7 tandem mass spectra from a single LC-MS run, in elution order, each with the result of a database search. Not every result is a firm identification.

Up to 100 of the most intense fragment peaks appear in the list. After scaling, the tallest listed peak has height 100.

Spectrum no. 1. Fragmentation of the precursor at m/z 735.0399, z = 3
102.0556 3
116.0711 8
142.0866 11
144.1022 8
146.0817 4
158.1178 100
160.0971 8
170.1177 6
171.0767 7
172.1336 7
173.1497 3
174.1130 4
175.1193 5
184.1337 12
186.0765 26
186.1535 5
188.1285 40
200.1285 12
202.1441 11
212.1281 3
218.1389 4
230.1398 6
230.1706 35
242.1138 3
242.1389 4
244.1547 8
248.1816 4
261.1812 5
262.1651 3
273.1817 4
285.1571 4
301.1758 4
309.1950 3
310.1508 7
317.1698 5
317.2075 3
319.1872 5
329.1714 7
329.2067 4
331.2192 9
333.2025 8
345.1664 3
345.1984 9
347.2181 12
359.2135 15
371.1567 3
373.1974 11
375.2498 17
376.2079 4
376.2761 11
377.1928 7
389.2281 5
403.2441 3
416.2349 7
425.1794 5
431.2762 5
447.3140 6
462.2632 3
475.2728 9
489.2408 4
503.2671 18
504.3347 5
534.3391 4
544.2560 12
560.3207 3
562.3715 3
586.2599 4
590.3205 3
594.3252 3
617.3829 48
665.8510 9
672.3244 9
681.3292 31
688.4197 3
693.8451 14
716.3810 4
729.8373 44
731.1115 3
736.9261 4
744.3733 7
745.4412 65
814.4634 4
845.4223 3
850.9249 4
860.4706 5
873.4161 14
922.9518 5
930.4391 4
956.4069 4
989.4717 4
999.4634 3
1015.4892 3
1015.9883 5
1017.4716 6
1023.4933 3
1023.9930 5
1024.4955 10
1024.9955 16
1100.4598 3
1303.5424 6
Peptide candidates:
- [+229.1629]-EGSP[+15.9949]GAEGSP[+15.9949]GRDGAP[+15.9949]GAK[+229.1629], probability 70%
Interpreted peaks:
* 102.0556 = imm E
* 230.1706 = tag ion
* 242.1138 = int. P[+15.9949]GA
* 244.1547 = y3-17^2
* 309.1950 = y4^2
* 331.2192 = a1
* 359.2135 = b1
* 371.1567 = int. P[+15.9949]GAE
* 376.2761 = y1
* 416.2349 = b2
* 447.3140 = y2
* 475.2728 = a3
* 503.2671 = b3
* 504.3347 = y3
* 617.3829 = y4
* 665.8510 = y12^2
* 672.3244 = b12^2
* 688.4197 = y5
* 716.3810 = a6
* 729.8373 = b13^2
* 744.3733 = b6
* 745.4412 = y6
* 845.4223 = a7
* 850.9249 = y16^2
* 860.4706 = y7
* 873.4161 = b7
* 922.9518 = y18^2
* 930.4391 = b8
* 989.4717 = a9
* 999.4634 = b9-18
* 1017.4716 = b9

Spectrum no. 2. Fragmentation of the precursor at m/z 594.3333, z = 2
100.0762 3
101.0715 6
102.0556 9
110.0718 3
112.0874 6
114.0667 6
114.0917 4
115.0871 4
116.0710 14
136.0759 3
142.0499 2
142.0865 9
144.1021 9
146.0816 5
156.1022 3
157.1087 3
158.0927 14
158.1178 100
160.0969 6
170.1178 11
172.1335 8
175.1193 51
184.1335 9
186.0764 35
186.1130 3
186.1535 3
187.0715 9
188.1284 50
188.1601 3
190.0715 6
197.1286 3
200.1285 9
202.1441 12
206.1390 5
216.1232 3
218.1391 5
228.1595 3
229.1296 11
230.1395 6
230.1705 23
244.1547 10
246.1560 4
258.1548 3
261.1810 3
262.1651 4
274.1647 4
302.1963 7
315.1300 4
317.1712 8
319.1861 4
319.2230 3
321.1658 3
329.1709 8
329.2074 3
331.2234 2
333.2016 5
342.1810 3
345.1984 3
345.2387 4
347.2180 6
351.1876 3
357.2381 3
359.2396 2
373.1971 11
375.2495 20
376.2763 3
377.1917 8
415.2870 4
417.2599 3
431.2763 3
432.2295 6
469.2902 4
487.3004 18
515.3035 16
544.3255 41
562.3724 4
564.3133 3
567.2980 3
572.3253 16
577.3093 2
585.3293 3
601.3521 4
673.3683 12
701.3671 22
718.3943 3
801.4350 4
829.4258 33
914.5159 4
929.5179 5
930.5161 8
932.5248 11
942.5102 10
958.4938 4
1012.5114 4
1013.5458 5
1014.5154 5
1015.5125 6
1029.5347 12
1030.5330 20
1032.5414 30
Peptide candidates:
- [+229.1629]-GK[+100.0160]GEQIAR, probability 90%
Modified residues: a TMT 6/10/11-plex tag on the N-terminus and succinylation on K2
Mass error: +1.0 ppm
Interpreted peaks:
* 101.0715 = imm Q
* 102.0556 = imm E
* 112.0874 = imm R-17
* 157.1087 = y1-18
* 158.0927 = y1-17
* 175.1193 = y1
* 229.1296 = y2-17
* 230.1705 = tag ion
* 244.1547 = y4^2
* 246.1560 = y2
* 315.1300 = int. GEQ
* 342.1810 = b4-18^2
* 351.1876 = b4^2
* 359.2396 = y3
* 469.2902 = y4-18
* 487.3004 = y4
* 515.3035 = b2
* 544.3255 = a3
* 572.3253 = b3
* 585.3293 = prec-18^2
* 673.3683 = y6
* 701.3671 = b4
* 801.4350 = a5
* 829.4258 = b5
* 914.5159 = a6
* 942.5102 = b6
* 1013.5458 = b7

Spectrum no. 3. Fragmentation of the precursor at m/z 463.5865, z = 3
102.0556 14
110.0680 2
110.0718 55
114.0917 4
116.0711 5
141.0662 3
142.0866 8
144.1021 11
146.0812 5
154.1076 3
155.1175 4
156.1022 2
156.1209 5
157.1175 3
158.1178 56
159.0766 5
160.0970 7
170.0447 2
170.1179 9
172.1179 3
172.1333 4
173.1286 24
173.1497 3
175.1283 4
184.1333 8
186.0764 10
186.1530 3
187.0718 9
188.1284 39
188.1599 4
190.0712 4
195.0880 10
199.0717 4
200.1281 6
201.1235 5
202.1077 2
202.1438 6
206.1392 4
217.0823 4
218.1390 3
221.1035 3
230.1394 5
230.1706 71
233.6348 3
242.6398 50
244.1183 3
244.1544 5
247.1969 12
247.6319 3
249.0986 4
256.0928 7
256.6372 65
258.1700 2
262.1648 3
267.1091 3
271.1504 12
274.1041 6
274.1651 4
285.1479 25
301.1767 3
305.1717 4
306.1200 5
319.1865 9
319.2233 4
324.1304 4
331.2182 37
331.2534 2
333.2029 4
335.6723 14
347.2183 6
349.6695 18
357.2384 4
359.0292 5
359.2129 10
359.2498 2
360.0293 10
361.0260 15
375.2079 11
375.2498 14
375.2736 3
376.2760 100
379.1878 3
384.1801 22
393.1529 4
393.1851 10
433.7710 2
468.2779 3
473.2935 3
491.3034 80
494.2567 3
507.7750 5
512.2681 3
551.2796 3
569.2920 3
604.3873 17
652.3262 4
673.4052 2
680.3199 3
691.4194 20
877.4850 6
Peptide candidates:
- [+229.1629]-EH[+15.9949]GESLDK[+229.1629], probability 65%
Interpreted peaks:
* 102.0556 = imm E
* 110.0718 = imm H
* 159.0766 = int. GE-28
* 173.1286 = int. SL-28
* 187.0718 = int. GE
* 199.0717 = int. ES-18
* 201.1235 = int. SL
* 217.0823 = int. ES
* 230.1706 = tag ion
* 247.6319 = b2-18^2
* 256.0928 = int. GES-18
* 256.6372 = b2^2
* 274.1041 = int. GES
* 285.1479 = b3^2
* 331.2182 = a1
* 349.6695 = b4^2
* 359.2129 = b1
* 359.2498 = y1-17
* 376.2760 = y1
* 384.1801 = b5-18^2
* 393.1851 = b5^2
* 473.2935 = y2-18
* 491.3034 = y2
* 494.2567 = b2-18
* 512.2681 = b2
* 551.2796 = b3-18
* 569.2920 = b3
* 604.3873 = y3
* 673.4052 = y4-18
* 680.3199 = b4-18
* 691.4194 = y4
* 877.4850 = y6

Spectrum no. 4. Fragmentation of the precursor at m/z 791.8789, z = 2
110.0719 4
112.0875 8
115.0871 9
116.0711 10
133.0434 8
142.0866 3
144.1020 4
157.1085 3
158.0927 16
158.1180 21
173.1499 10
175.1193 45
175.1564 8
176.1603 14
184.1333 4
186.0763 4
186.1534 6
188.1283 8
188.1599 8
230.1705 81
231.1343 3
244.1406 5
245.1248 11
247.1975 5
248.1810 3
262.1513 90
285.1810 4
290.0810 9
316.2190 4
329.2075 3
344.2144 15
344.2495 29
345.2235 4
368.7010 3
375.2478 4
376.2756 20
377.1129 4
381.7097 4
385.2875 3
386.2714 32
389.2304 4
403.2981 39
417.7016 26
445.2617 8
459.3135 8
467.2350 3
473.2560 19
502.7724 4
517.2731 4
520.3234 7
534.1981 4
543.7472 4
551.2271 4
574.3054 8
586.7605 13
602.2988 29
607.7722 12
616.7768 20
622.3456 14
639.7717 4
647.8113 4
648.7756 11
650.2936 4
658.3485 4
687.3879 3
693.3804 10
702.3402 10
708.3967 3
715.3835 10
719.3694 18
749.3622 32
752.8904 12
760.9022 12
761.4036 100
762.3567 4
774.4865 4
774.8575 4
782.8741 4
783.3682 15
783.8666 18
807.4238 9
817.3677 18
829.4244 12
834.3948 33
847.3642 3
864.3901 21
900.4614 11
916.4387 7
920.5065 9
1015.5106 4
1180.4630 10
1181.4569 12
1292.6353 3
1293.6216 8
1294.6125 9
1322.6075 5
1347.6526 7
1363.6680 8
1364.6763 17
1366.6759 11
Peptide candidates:
- [+229.1629]-RW[+31.9898]DDVVC[+57.0215]ESR, probability 90%
Modified residues: a TMT 6/10/11-plex tag on the N-terminus, dioxidation on W2 and carbamidomethylation on C7
Mass error: +1.5 ppm
Interpreted peaks:
* 112.0875 = imm R-17
* 133.0434 = imm C(cam)
* 157.1085 = y1-18
* 158.0927 = y1-17
* 175.1193 = y1
* 230.1705 = tag ion
* 244.1406 = y2-18
* 245.1248 = y2-17
* 262.1513 = y2
* 377.1129 = int. C[+57.0215]ES
* 386.2714 = b1
* 467.2350 = b5^2
* 534.1981 = y4-17
* 551.2271 = y4
* 650.2936 = y5
* 702.3402 = b3-17
* 719.3694 = b3
* 749.3622 = y6
* 782.8741 = prec-18^2
* 783.3682 = prec-17^2
* 783.8666 = prec-17^2 M+1
* 817.3677 = b4-17
* 834.3948 = b4
* 847.3642 = y7-17
* 864.3901 = y7
* 916.4387 = b5-17
* 1015.5106 = b6-17
* 1180.4630 = y9-17
* 1181.4569 = y9-17 M+1

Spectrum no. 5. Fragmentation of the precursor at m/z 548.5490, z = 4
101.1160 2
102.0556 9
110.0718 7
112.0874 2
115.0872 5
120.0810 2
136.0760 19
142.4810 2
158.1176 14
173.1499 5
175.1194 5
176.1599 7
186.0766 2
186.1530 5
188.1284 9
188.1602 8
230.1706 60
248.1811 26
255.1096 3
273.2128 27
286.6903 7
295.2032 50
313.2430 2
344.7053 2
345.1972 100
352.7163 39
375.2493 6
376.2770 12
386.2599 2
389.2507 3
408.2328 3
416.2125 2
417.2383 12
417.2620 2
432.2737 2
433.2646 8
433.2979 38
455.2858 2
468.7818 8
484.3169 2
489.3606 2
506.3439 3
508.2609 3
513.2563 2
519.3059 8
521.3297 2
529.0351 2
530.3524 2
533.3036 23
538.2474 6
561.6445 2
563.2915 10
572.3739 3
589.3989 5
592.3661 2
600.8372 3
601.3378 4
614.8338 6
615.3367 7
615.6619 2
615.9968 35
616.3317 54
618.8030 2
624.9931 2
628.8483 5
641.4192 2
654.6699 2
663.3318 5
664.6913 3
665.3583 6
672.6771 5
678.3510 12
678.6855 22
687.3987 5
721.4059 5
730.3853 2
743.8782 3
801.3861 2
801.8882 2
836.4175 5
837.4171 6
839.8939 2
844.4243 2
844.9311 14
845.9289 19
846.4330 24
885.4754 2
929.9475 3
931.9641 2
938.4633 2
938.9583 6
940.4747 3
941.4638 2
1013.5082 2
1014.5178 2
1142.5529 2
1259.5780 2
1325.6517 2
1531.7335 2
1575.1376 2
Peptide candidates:
- [+229.1629]-N[+0.9840]YK[+229.1629]AEYEEDRGK[+229.1629] as its M+1 isotope, probability 90%
Modified residues: a TMT 6/10/11-plex tag on the N-terminus, deamidation on N1, a TMT 6/10/11-plex tag on K3 and a TMT 6/10/11-plex tag on K12
Interpreted peaks:
* 102.0556 = imm E
* 112.0874 = imm R-17
* 136.0760 = imm Y
* 230.1706 = tag ion
* 286.6903 = y3-17^2
* 295.2032 = y3^2
* 345.1972 = b1
* 352.7163 = y4^2
* 376.2770 = y1
* 408.2328 = y5-18^2
* 417.2383 = y5^2
* 433.2646 = b3^2
* 433.2979 = y2
* 468.7818 = b4^2
* 508.2609 = b2
* 521.3297 = int. YK[+229.1629]
* 533.3036 = b5^2
* 561.6445 = y10^3
* 563.2915 = y7^2
* 572.3739 = y3-17
* 589.3989 = y3
* 592.3661 = int. YK[+229.1629]A
* 614.8338 = b6^2
* 615.3367 = b6^2 M+1
* 615.9968 = y11^3
* 616.3317 = y11^3 M+1
* 618.8030 = y8-18^2
* 663.3318 = y9^2
* 687.3987 = y4-17
* 721.4059 = int. YK[+229.1629]AE
* 743.8782 = b8^2
* 801.3861 = b9^2
* 801.8882 = b9^2 M+1
* 1325.6517 = y9

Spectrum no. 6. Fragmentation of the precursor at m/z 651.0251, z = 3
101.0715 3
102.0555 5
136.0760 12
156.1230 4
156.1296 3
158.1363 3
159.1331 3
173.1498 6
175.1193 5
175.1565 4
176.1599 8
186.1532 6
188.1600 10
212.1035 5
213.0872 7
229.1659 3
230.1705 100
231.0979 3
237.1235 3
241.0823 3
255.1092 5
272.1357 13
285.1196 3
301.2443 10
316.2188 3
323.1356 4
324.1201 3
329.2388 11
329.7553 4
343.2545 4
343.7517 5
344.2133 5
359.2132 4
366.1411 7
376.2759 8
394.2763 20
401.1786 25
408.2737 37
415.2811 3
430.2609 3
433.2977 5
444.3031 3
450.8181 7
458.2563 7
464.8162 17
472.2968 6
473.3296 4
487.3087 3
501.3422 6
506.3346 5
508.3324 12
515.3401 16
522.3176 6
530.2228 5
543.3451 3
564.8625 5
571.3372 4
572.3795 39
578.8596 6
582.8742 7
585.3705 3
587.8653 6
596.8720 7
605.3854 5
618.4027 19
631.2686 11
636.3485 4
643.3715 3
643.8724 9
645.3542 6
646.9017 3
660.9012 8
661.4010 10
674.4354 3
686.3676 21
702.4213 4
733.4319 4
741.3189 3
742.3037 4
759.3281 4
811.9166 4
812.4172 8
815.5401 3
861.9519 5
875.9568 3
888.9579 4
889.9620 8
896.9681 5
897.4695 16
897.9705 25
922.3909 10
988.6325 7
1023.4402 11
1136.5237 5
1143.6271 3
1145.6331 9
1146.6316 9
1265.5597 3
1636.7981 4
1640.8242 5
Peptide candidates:
- [+229.1629]-VK[+229.1629]ELTYQTEED[-18.0106]R, probability 90%
Modified residues: a TMT 6/10/11-plex tag on the N-terminus, a TMT 6/10/11-plex tag on K2 and dehydration on D11
Mass error: +3.6 ppm
Interpreted peaks:
* 101.0715 = imm Q
* 102.0555 = imm E
* 136.0760 = imm Y
* 175.1193 = y1
* 230.1705 = tag ion
* 255.1092 = y2-17
* 272.1357 = y2
* 301.2443 = a1
* 329.2388 = b1
* 343.7517 = b2^2
* 401.1786 = y3
* 408.2737 = b3^2
* 464.8162 = b4^2
* 506.3346 = b5-18^2
* 515.3401 = b5^2
* 530.2228 = y4
* 587.8653 = b6-18^2
* 596.8720 = b6^2
* 631.2686 = y5
* 645.3542 = prec-17^3
* 660.9012 = b7^2
* 661.4010 = b7^2 M+1
* 702.4213 = b8-18^2
* 741.3189 = y6-18
* 742.3037 = y6-17
* 759.3281 = y6
* 811.9166 = y11^2
* 812.4172 = y11^2 M+1
* 815.5401 = b3
* 922.3909 = y7
* 1023.4402 = y8
* 1136.5237 = y9
* 1265.5597 = y10

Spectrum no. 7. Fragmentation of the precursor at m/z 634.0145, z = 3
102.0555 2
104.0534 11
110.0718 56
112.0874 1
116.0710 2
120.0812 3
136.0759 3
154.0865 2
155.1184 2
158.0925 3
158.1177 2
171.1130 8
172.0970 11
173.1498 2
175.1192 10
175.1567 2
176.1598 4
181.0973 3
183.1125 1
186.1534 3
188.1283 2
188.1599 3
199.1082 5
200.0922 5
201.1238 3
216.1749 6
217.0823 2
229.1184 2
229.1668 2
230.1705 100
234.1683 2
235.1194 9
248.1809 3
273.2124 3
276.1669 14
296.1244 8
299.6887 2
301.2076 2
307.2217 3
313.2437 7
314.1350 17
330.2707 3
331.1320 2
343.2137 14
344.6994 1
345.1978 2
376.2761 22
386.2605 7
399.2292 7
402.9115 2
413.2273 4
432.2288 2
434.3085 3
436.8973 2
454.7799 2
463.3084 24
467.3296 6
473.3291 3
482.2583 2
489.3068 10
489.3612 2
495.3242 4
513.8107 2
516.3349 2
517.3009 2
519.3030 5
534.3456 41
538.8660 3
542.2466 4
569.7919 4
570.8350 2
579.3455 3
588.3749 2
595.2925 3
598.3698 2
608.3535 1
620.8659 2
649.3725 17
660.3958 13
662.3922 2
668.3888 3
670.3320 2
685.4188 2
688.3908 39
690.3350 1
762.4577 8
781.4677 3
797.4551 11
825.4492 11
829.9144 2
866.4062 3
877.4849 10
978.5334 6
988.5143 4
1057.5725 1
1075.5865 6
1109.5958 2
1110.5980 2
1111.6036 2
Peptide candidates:
- [+229.1629]-VMK[+100.0160]HPTDLDASK[+229.1629], probability 90%
Modified residues: a TMT 6/10/11-plex tag on the N-terminus, succinylation on K3 and a TMT 6/10/11-plex tag on K12
Mass error: +2.1 ppm
Interpreted peaks:
* 104.0534 = imm M
* 110.0718 = imm H
* 171.1130 = int. PT-28
* 181.0973 = int. PT-18
* 199.1082 = int. PT
* 201.1238 = int. DL-28
* 217.0823 = int. TD
* 229.1184 = int. DL
* 230.1705 = tag ion
* 235.1194 = int. HP
* 296.1244 = int. PTD-18
* 314.1350 = int. PTD
* 344.6994 = b3^2
* 376.2761 = y1
* 413.2273 = b4^2
* 463.3084 = y2
* 516.3349 = y3-18
* 534.3456 = y3
* 542.2466 = int. PTDLD
* 569.7919 = b7^2
* 649.3725 = y4
* 660.3958 = a3
* 688.3908 = b3
* 762.4577 = y5
* 797.4551 = a4
* 825.4492 = b4
* 877.4849 = y6
* 978.5334 = y7
* 1057.5725 = y8-18
* 1075.5865 = y8

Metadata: This one is from Mus musculus. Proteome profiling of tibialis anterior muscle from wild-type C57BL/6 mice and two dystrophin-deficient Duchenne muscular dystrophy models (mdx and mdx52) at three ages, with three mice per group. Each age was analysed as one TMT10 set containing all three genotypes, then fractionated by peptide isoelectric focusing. The sample: strain: C57BL/6 background; material: tibialis anterior muscle; health: mixed: healthy and Duchenne muscular dystrophy models; time: 16 weeks of age; multiplexed genotypes: wild type, mdx, mdx52 (3 mice each); fraction: IEF fraction 47. Digestion protease: trypsin. Mass spectrometer Q Exactive, fragmentation HCD.